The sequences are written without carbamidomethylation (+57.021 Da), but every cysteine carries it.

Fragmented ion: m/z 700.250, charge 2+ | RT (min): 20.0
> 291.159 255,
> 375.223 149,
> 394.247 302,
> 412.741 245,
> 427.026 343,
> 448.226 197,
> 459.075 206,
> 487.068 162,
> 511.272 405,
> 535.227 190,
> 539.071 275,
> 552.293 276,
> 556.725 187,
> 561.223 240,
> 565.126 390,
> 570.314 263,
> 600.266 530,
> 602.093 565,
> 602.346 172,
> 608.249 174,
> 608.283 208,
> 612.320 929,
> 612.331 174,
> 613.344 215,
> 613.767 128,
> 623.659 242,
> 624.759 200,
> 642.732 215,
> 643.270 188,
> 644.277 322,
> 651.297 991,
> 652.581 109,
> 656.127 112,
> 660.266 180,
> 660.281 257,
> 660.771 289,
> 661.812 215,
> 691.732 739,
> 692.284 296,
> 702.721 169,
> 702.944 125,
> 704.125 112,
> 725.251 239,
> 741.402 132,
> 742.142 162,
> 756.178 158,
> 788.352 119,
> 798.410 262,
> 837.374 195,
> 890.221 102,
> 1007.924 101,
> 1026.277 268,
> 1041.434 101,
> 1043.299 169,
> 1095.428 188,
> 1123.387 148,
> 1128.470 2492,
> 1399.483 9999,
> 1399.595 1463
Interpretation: DY(ph)Y(ph)WTHQAR (prob. 90%)
Molecular formula: C57H76N16O22P2 | Bonds covered: 6 of 8 | Protein: Histone-lysine N-methyltransferase NSD2 (NSD2, O96028) | Position in protein: 927-935 | Residues whose order the peaks leave open: Q7-R9
Peak annotations:
511.272	y4
612.320	y5
1041.434	y7
642.732	y8++
602.093	b3
1026.277	b6
691.732	prec-NH3++
1399.483	prec

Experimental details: Sample organism: Homo sapiens. Proteolytic enzyme: trypsin.